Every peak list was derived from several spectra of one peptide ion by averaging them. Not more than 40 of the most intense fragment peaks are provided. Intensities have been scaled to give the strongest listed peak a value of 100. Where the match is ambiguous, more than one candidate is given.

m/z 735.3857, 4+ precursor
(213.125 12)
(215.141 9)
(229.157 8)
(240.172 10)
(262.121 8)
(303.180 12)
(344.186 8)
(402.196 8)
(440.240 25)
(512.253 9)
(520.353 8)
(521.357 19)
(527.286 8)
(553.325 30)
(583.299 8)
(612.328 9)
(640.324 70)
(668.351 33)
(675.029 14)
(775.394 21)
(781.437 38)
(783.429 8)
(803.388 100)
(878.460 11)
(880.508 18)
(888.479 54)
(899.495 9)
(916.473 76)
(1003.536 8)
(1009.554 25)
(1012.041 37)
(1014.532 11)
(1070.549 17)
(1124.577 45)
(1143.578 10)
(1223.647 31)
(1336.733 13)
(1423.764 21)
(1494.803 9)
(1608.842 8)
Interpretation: RWPAEYLPGIFNASLVDEVLDIHQR
Reliability: 0.99
Mods: none | Cleavages seen: 18 of 24 | Order taken from the database: R1-P3, A4-E5, P8-G9, I22-H23, Q24-R25
Explained peaks: 262.121 = internal FN, 303.180 = y2, 402.196 = b6(2+), 440.240 = b3, 553.325 = y4, 612.328 = y10(2+), 640.324 = b5, 668.351 = y5, 675.029 = y18(3+), 775.394 = a6, 781.437 = y6, 803.388 = b6, 878.460 = y15(2+), 880.508 = y7, 888.479 = a7, 916.473 = b7, 1003.536 = y18-NH3(2+), 1009.554 = y8, 1012.041 = y18(2+), 1070.549 = b9, 1124.577 = y9, 1223.647 = y10, 1336.733 = y11, 1423.764 = y12, 1494.803 = y13, 1608.842 = y14

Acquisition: In terms of species, the sample is from Escherichia coli. Precursors were fragmented using HCD.